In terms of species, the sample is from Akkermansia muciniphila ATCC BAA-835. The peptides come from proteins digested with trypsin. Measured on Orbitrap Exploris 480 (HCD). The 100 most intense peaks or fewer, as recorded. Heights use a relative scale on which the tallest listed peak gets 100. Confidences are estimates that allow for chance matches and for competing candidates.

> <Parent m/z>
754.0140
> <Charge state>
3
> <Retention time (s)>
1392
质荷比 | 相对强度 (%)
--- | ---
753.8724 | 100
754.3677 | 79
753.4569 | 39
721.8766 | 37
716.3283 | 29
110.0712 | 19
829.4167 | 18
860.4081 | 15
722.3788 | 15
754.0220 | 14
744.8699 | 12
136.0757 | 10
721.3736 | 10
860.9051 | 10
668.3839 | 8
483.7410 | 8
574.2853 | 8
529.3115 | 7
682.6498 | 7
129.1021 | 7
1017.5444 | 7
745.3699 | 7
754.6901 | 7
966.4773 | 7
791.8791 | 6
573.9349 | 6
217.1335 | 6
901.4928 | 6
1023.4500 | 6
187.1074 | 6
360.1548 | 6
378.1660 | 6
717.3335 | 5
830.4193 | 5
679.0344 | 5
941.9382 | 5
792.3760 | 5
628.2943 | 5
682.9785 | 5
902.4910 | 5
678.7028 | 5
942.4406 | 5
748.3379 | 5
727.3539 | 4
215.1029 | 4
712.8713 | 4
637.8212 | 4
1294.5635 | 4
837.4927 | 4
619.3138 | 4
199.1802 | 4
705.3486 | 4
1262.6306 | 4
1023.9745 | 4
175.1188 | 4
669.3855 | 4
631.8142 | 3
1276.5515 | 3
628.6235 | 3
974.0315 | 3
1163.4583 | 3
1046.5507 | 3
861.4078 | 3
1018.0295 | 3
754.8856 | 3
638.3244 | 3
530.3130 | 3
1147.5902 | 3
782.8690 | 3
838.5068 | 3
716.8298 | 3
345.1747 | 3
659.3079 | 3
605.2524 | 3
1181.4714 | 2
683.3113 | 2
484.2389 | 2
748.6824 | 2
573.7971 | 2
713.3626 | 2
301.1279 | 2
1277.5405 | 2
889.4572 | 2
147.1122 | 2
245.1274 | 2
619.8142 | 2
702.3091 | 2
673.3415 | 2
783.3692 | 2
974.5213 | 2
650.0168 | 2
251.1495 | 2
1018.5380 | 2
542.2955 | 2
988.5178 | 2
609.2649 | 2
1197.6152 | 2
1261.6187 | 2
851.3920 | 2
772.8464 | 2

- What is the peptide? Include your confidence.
  DVYYHETDGTLHLGSENGPR (prob. 0.99)

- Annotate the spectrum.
  imm(H) (110.07) | imm(Y) (136.08) | y1 (175.12) | a2 (187.11) | b2 (215.10) | int. LH (251.15) | int. YH (301.13) | b3-H2O (360.15) | b3 (378.17) | y9++ (483.74) | y9++ isotope (484.24) | y12++ (619.31) | y12++ isotope (619.81) | y17+++ (628.29) | y17+++ isotope (628.62) | y6 (659.31) | y18+++ (682.65) | y18+++ isotope (682.98) | y18+++ 2nd isotope (683.31) | y7 (716.33) | y7 isotope (717.33) | y14++ (727.35) | precursor-NH3+++ (748.34) | b13++ (772.85) | y15-H2O++ (782.87) | y15-H2O++ isotope (783.37) | y15++ (791.88) | y15++ isotope (792.38) | y8 (829.42) | y8 isotope (830.42) | y16-H2O++ (851.39) | y16++ (860.41) | y16++ isotope (860.91) | y16++ 2nd isotope (861.41) | y17++ (941.94) | y17++ isotope (942.44) | y9 (966.48) | y18++ (1023.45) | b10-H2O (1163.46) | b10 (1181.47) | b11-H2O (1276.55) | b11 (1294.56)